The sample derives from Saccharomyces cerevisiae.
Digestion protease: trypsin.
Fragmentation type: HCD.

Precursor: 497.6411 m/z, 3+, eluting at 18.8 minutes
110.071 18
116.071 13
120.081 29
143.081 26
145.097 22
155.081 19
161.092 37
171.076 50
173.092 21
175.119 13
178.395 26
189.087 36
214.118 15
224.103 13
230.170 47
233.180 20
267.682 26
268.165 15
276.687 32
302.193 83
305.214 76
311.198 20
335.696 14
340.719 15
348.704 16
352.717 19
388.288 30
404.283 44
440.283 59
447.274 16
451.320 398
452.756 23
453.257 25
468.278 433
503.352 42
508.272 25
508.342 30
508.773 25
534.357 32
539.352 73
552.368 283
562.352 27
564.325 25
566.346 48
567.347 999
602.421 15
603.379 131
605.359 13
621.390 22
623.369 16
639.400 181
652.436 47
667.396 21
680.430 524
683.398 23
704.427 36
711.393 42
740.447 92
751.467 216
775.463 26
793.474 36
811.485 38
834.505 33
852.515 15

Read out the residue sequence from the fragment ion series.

In neutral form, the 3+ precursor at m/z 497.6411 has a mass of 1489.901 Da.

y ladder, read from the C-terminal end, beginning with water plus a proton (19.018):
y1 451.320: +432.302 = K(+304.21)
y2 552.368: +101.048 = T
y3 639.400: +87.032 = S
y4 740.447: +101.047 = T
y5 811.485: +71.038 = A
Last y ion to whole peptide (MH+): 679.42 = a gap that this step does not resolve

b series, read from the N-terminus, starting from a proton (1.007):
b1 468.278: +467.271 = Y with the terminal +304.21
b2 567.347: +99.069 = V
b3 680.430: +113.083 = L/I
b4 751.467: +71.037 = A
b5 852.515: +101.048 = T
MH+ minus water minus the last b ion: 620.38 = a gap that this step does not resolve

Assigned peptide (+304.21)-YVIATSTK(+304.21), theoretical mass 1489.900 Da. The masses do not tell L from I, so that choice is not read from the ladders.

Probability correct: 0.99
Matched peaks: 145.10 is int(AT-CO) | 155.08 is int(AT-H2O) | 161.09 is int(TS-CO) | 171.08 is int(TS-H2O) | 173.09 is int(AT) | 189.09 is int(TS) | 267.68 is y(2)-H2O^2 | 276.69 is y(2)^2 | 305.21 is intact tag | 311.20 is y(3)-H2O^2 | 440.28 is a(1) | 451.32 is y(1) | 468.28 is b(1) | 534.36 is y(2)-H2O | 539.35 is a(2) | 552.37 is y(2) | 567.35 is b(2) | 621.39 is y(3)-H2O | 639.40 is y(3) | 652.44 is a(3) | 680.43 is b(3) | 740.45 is y(4) | 751.47 is b(4) | 793.47 is y(5)-H2O | 811.49 is y(5) | 834.51 is b(5)-H2O | 852.52 is b(5)